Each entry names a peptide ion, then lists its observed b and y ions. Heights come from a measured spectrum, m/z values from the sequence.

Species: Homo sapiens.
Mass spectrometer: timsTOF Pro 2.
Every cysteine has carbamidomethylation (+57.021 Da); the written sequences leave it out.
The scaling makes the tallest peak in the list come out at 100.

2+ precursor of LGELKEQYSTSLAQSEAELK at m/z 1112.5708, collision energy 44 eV
- 541.334 | 79 "b5"
- 589.319 | 100 "y5"
- 670.377 | 94 "b6"
- 798.436 | 56 "b7"
- 804.410 | 86 "y7"
- 988.531 | 35 "y9"
- 1176.611 | 79 "y11"
- 1263.643 | 69 "y12"

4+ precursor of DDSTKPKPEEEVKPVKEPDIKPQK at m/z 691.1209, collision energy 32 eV
- 372.224 | 6 "y3"
- 419.141 | 23 "b4"
- 477.766 | 79 "y8²⁺"
- 500.319 | 41 "y4"
- 547.236 | 28 "b5"
- 564.264 | 46 "b10²⁺"
- 613.403 | 12 "y5"
- 628.786 | 24 "b11²⁺"
- 639.874 | 100 "y11²⁺"
- 678.320 | 36 "b12²⁺"
- 728.430 | 34 "y6"
- 742.367 | 42 "b13²⁺"
- 772.384 | 21 "b7"
- 825.483 | 27 "y7"
- 882.499 | 32 "y15²⁺"
- 904.475 | 27 "b16²⁺"
- 954.525 | 28 "y8"
- 968.997 | 32 "b17²⁺"
- 995.546 | 49 "y17²⁺"
- 998.479 | 6 "b9"
- 1082.620 | 20 "y9"

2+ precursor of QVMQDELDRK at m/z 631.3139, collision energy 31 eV
- 228.134 | 39 "b2"
- 303.214 | 43 "y2"
- 359.175 | 41 "b3"
- 418.241 | 55 "y3"
- 487.233 | 34 "b4"
- 531.325 | 42 "y4"
- 602.260 | 53 "b5"
- 660.367 | 11 "y5"
- 775.394 | 100 "y6"
- 903.453 | 73 "y7"
- 959.414 | 55 "b8"
- 1034.494 | 46 "y8"
- 1115.515 | 8 "b9"
- 1133.562 | 20 "y9"